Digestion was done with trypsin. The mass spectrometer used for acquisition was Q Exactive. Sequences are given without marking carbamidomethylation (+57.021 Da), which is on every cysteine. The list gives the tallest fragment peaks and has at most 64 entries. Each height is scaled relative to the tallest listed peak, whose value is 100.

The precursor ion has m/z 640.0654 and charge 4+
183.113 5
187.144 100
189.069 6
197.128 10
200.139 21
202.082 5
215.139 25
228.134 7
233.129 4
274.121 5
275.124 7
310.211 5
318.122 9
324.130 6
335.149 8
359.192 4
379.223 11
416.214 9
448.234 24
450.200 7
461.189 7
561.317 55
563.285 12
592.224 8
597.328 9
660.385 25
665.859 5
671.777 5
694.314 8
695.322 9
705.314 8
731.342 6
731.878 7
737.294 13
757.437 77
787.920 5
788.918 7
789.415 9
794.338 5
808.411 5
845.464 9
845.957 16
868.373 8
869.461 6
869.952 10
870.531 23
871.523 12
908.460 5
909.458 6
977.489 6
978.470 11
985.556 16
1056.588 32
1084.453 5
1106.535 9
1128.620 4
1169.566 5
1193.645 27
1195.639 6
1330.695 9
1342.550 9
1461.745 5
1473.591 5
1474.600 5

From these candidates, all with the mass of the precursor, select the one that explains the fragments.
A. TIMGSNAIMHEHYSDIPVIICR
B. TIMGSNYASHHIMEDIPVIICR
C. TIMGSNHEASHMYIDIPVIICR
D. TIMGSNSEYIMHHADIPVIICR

Result: D, TIMGSNSEYIMHHADIPVIICR.

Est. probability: 0.99
Ions assigned: 187.144 = a(2), 189.069 = int. MG, 197.128 = b(2)-H2O, 202.082 = int. SN, 215.139 = b(2), 274.121 = int. IC, 275.124 = int. HH, 310.211 = int. IPV, 318.122 = y(2)-NH3, 324.130 = int. HAD, 335.149 = y(2), 379.223 = y(6)²⁺, 448.234 = y(3), 461.189 = int. HHAD, 561.317 = y(4), 597.328 = y(10)²⁺, 660.385 = y(5), 665.859 = y(11)²⁺, 757.437 = y(6), 787.920 = y(13)²⁺, 870.531 = y(7), 977.489 = y(16)²⁺, 985.556 = y(8), 1056.588 = y(9), 1106.535 = y(19)²⁺, 1193.645 = y(10), 1330.695 = y(11), 1461.745 = y(12)